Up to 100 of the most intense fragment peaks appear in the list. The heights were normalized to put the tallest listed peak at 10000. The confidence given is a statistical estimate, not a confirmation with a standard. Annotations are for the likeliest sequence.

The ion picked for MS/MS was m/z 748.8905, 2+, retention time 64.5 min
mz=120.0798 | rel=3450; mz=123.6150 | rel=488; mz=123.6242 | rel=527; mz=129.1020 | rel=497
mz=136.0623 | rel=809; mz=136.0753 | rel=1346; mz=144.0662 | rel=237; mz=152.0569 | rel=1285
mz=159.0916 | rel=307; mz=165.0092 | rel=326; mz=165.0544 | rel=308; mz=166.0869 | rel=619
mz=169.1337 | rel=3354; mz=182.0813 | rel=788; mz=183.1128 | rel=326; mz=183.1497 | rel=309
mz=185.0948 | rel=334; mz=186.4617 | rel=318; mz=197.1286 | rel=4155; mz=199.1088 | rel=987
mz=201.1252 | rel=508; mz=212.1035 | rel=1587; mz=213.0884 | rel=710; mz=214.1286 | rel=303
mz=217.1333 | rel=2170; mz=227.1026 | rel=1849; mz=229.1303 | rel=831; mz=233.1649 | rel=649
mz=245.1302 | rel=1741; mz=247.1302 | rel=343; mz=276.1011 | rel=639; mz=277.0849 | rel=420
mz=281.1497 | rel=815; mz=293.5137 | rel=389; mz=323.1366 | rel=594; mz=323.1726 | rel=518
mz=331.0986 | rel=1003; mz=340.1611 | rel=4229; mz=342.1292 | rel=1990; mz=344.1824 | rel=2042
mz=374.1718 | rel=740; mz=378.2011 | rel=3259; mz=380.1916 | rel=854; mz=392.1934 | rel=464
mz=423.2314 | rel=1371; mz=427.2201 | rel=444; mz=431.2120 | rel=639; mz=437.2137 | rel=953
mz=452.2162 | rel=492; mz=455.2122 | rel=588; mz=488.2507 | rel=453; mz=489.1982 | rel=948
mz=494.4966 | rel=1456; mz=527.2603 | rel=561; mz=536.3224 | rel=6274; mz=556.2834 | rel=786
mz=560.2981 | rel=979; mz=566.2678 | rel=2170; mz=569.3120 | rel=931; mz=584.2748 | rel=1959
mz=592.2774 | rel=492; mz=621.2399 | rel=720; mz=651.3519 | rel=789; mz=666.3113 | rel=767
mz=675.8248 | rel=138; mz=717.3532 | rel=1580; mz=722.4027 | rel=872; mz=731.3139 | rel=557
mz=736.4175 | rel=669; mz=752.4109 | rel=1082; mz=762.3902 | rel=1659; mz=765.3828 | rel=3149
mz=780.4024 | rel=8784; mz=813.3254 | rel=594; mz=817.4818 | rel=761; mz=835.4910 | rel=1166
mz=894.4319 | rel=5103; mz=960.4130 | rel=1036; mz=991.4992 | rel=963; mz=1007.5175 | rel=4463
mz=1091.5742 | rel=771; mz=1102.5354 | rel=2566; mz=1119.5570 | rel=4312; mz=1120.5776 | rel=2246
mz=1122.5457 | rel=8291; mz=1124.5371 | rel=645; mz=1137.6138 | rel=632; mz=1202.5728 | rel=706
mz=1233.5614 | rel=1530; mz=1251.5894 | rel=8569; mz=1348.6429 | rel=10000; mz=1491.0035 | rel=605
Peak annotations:
mz,ion
780.4024,b9
1119.5570,b12
340.1611,int(PNQ)
120.0798,immonium F
378.2011,y3
1102.5354,b12-NH3
566.2678,b7-H2O
584.2748,b7
762.3902,b9-H2O
212.1035,b3
717.3532,y6
136.0753,immonium Y
752.4109,a9
991.4992,b11
437.2137,b6
380.1916,b5
281.1497,y2
182.0813,y1
556.2834,a7
527.2603,int(PGPAGF)
323.1726,int(PGPA)
488.2507,y4-H2O
Interpretation: GPGPAGFPVPNQPVY
Certainty: 90%
Lower-ranked matches: none in contention
Molecular formula: C71H101N17O19
Share of listed intensity explained: 30%
From protein: Phospholipid scramblase 1 (PLSCR1, O15162)
Residues: 55-69
Stretches of unproven order: G1-G3, P4-A5, P8-V9, P10-N11
Likely interfering peptide: FPEDLENDIRTF (2+), giving y1 166.0869, b2 245.1302, b3 374.1718, y3 423.2314, b4 489.1982, y4 536.3224, y6 765.3828, y7 894.4319, y8 1007.5175, y9 1122.5457, y10 1251.5894, y11 1348.6429

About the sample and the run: The sample material stems from Homo sapiens. Measurement was carried out with no protease digestion. Instrument used: Q Exactive.